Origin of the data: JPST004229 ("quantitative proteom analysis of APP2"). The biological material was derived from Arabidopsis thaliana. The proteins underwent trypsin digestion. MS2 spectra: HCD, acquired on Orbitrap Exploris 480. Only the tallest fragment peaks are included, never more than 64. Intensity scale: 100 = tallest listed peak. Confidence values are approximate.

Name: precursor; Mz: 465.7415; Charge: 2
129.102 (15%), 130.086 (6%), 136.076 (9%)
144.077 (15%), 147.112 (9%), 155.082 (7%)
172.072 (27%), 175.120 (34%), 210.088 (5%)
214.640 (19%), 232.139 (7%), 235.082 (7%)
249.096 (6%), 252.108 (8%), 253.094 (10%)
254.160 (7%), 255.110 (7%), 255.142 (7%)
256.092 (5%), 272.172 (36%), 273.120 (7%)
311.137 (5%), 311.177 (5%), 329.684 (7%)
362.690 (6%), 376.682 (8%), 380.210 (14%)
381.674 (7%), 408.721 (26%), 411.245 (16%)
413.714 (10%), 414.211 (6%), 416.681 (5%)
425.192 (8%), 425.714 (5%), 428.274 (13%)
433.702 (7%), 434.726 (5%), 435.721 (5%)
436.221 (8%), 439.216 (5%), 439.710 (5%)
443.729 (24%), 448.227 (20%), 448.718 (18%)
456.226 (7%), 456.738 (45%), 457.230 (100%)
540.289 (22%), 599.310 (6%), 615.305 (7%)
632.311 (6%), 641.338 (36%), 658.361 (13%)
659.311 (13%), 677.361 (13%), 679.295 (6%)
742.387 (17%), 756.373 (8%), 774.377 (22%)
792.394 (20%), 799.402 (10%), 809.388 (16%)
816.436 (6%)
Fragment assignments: {"parent-NH3 2+": 457.230, "parent-H2O 2+": 456.738, "y5-NH3": 641.338, "y2": 272.172, "y1": 175.120, "b2": 172.072, "y7 2+": 408.721, "y4-NH3": 540.289, "y6-NH3": 742.387, "y3-NH3": 411.245, "a2": 144.077, "y6 2+": 380.210, "y5": 658.361, "y3": 428.274, "b6": 659.311, "y7-NH3": 799.402, "b7": 756.373, "y5 2+": 329.684, "y2-H2O": 254.160, "b3": 273.120, "b3-H2O": 255.110, "y2-NH3": 255.142, "y7": 816.436, "b3-NH3": 256.092}
Assignment: NGTTERPR
Match probability: 99%
Chemical formula: C36H63N15O14 | Calculated mass: 929.4679 Da | Precursor error: +0.6 ppm | Explained intensity: 57% | Bonds covered: 6 of 7